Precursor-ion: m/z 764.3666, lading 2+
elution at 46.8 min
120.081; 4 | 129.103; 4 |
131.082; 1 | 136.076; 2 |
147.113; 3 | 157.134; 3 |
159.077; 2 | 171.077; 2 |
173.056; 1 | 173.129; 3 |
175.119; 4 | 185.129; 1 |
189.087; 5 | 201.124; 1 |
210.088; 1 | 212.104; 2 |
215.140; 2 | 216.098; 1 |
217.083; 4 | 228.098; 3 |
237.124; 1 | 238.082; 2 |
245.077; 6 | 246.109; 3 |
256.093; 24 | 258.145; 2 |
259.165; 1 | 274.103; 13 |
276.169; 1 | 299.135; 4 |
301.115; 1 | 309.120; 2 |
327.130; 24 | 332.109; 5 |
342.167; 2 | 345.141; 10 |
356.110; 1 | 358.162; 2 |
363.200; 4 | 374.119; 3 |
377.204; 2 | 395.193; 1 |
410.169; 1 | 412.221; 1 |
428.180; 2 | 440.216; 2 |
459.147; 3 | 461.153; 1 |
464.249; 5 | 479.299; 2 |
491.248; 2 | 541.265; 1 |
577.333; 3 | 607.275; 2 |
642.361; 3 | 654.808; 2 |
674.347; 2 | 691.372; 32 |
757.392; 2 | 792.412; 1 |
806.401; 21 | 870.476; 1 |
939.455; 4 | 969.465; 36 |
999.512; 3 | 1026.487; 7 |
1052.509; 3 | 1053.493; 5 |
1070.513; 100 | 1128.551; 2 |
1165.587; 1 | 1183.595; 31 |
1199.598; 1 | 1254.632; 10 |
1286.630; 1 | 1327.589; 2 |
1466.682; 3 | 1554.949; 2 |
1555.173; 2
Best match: N(+0.98)GTAITYDNLTSTR
Probability correct: 0.99
Mods: deamidation on N1 | Formula: C63H102N18O26 | Error: -1.7 ppm | Intensity explained: 76% | Bonds covered: 12 of 13 | Stretches of unproven order: N1-G2
Peak annotations: 175.12 -> y1 | 276.17 -> y2 | 363.20 -> y3 | 464.25 -> y4 | 577.33 -> y5 | 691.37 -> y6 | 806.40 -> y7 | 969.47 -> y8 | 1070.51 -> y9 | 1183.60 -> y10 | 1254.63 -> y11 | 173.06 -> b2 | 274.10 -> b3 | 345.14 -> b4 | 674.35 -> y6-NH3 | 395.19 -> y7-NH3 2+ | 1052.51 -> y9-H2O | 1053.49 -> y9-NH3 | 1165.59 -> y10-H2O | 256.09 -> b3-H2O | 327.13 -> b4-H2O | 440.22 -> b5-H2O | 541.27 -> b6-H2O | 246.11 -> a3 | 131.08 -> int. GT-CO | 157.13 -> int. AI-CO | 159.08 -> int. GT | 171.08 -> int. TS-H2O | 185.13 -> int. AI | 189.09 -> int. TS | 215.14 -> int. IT | 136.08 -> immonium Y

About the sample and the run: Sample conditions: organism: Treponema phagedenis; material: cell pellet. The protein sample was treated with trypsin for digestion. Note that the instrument was Q Exactive.